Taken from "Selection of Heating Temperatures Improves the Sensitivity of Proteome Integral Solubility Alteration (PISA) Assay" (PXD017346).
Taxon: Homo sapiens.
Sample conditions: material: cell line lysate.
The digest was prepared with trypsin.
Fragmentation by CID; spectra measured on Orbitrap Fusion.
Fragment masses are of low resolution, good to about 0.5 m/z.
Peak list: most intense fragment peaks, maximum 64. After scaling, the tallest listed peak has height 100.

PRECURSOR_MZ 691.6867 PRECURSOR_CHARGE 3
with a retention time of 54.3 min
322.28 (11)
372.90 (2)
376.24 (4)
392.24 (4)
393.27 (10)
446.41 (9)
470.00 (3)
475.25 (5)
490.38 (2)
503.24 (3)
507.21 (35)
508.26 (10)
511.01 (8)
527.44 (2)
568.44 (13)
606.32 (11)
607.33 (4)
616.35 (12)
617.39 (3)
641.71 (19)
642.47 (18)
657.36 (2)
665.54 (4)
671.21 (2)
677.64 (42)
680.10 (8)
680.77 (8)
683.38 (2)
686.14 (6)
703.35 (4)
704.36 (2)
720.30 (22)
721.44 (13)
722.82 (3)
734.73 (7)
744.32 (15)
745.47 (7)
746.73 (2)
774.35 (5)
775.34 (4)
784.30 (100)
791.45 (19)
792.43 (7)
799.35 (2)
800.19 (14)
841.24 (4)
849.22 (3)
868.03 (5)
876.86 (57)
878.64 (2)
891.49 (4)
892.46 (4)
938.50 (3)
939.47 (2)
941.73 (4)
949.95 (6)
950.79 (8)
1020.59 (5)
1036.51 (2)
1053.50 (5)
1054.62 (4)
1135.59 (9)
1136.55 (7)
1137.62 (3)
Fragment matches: {"y2": 322.28, "y3": 393.27, "b5^2": 446.41, "a2": 475.25, "b2": 503.24, "y4": 507.21, "y4 13C": 508.26, "b7^2": 568.44, "y5": 606.32, "y5 13C": 607.33, "b3": 616.35, "b3 13C": 617.39, "b8^2": 641.71, "y11^2": 665.54, "b9^2": 677.64, "y6-NH3": 703.35, "y6-NH3 13C": 704.36, "y6": 720.30, "y6 13C": 721.44, "b4": 744.32, "b4 13C": 745.47, "b11^2": 784.30, "y7": 791.45, "y7 13C": 792.43, "b13^2": 876.86, "b5": 891.49, "y8": 938.50, "y8 13C": 939.47, "b14^2": 949.95, "b6": 1020.59, "y9": 1053.50, "y9 13C": 1054.62, "b7": 1135.59, "b7 13C": 1136.55}
Proposed peptides: {"[TMT6plex]-C[Carbamidomethyl]LIQFEDFANVNAFR": "99%"}
PTMs: a TMT 6/10/11-plex tag on the N-terminus and carbamidomethylation on C1
Intensity explained: 77%
Bonds covered: 13 of 14
Source protein: NADP-dependent malic enzyme (ME1, P48163)
Location: 240-254
Organism: Homo sapiens
Termini: one end was not made by the enzyme
Residues the ladder does not order: C1-L2